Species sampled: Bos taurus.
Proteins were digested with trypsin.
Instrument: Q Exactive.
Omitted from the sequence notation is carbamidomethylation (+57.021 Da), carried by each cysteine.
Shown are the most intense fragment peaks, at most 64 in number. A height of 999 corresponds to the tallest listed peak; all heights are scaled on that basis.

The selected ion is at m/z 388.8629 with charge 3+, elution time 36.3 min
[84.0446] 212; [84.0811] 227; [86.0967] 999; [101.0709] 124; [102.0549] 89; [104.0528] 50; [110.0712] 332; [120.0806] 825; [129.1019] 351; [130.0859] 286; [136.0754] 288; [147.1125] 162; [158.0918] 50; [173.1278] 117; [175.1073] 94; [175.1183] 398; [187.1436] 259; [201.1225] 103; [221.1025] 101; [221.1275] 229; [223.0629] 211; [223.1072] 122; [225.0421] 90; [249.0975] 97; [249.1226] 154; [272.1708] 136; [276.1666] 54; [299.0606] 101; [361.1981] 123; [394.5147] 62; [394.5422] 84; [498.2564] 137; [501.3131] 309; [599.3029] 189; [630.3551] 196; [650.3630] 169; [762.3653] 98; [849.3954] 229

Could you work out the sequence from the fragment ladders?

In neutral form, the 3+ precursor at m/z 388.8629 has a mass of 1163.567 Da.

y ions, from the C-terminus, starting at water plus a proton (19.018):
y1 175.1183: +156.1005 = R
y2 361.1981: +186.0798 = W
y3 498.2564: +137.0583 = H
y4 599.3029: +101.0465 = T
y5 762.3653: +163.0624 = Y
y6 849.3954: +87.0301 = S
From the last y ion up to MH+: 315.18 = an unassigned stretch

Partial sequence: [315.18 Da]SYTHWR.

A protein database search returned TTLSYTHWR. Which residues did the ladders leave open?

- TTL: calculated 315.179, observed 315.18
Whole peptide: calculated 1163.572 Da, measured 1163.567.

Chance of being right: 0.99
Explained peaks: [(86.10, "Imm-L/I"), (110.07, "Imm-H"), (136.08, "Imm-Y"), (158.09, "y1-NH3"), (175.11, "a2"), (175.12, "y1"), (361.20, "y2"), (498.26, "y3"), (599.30, "y4"), (762.37, "y5"), (849.40, "y6")]